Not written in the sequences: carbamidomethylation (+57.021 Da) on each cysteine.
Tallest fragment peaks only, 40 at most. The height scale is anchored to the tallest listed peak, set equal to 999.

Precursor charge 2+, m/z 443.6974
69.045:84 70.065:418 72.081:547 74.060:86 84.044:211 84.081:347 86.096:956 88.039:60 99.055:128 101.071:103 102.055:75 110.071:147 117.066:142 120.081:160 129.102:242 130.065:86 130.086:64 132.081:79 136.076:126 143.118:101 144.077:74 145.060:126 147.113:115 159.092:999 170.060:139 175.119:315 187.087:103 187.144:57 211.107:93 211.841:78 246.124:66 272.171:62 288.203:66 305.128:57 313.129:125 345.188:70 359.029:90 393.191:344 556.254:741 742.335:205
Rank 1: GSWYSMR 95%
Modifications: none | Chemical formula: C39H55N11O11S | Calculated monoisotopic mass: 885.3803 Da | Precursor error: -0.1 ppm | Matched intensity: 39% | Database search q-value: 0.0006 | From protein: Fibrinogen beta chain (FGB, P02675) | Species: Homo sapiens | Residues whose order the peaks leave open: G1-S2, S5-M6
Explained peaks: 117.066: a2 | 136.076: immonium Y | 145.060: b2 | 159.092: immonium W | 175.119: y1 | 313.129: b3-H2O | 393.191: y3 | 556.254: y4 | 742.335: y5

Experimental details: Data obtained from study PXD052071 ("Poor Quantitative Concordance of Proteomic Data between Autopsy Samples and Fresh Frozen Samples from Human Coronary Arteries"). Organism(s): Homo sapiens. Conditions of this sample: material: left anterior descending coronary artery, distal segment. The digestion used trypsin. Instrument used: Q Exactive HF. Fragmentation used: HCD.